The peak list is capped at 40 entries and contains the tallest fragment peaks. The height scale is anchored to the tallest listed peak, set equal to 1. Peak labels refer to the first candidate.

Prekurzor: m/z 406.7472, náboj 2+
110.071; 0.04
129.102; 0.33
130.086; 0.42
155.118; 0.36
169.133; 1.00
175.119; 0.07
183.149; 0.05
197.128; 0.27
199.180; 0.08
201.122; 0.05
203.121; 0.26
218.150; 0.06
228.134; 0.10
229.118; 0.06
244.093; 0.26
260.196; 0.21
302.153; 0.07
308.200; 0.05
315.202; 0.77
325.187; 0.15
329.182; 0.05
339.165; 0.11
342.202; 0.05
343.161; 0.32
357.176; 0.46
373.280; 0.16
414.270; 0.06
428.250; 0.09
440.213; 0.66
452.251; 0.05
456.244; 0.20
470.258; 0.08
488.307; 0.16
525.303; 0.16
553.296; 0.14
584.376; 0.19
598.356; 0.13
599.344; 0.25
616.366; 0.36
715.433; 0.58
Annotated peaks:
| m/z | ion |
|---|---|
| 260.20 | y2 |
| 373.28 | y3 |
| 488.31 | y4 |
| 616.37 | y5 |
| 715.43 | y6 |
| 197.13 | b2 |
| 325.19 | b3 |
| 440.21 | b4 |
| 553.30 | b5 |
| 129.10 | y1-H2O |
| 130.09 | y1-NH3 |
| 598.36 | y5-H2O |
| 599.34 | y5-NH3 |
| 169.13 | a2 |
| 525.30 | a5 |
| 201.12 | internal-DL-CO |
| 228.13 | internal-VQ |
| 229.12 | internal-DL |
| 244.09 | internal-QD |
| 342.20 | internal-DLI |
| 343.16 | internal-VQD |
| 357.18 | internal-QDL |
| 456.24 | internal-VQDL |
| 470.26 | internal-QDLI |
Candidates:
1. PVQDLIK - fair, 80%
Precursor neutral mass: 811.480 Da

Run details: Cleavage enzyme: trypsin. The fragmentation method was HCD, and the measurements were made on Orbitrap Fusion Lumos.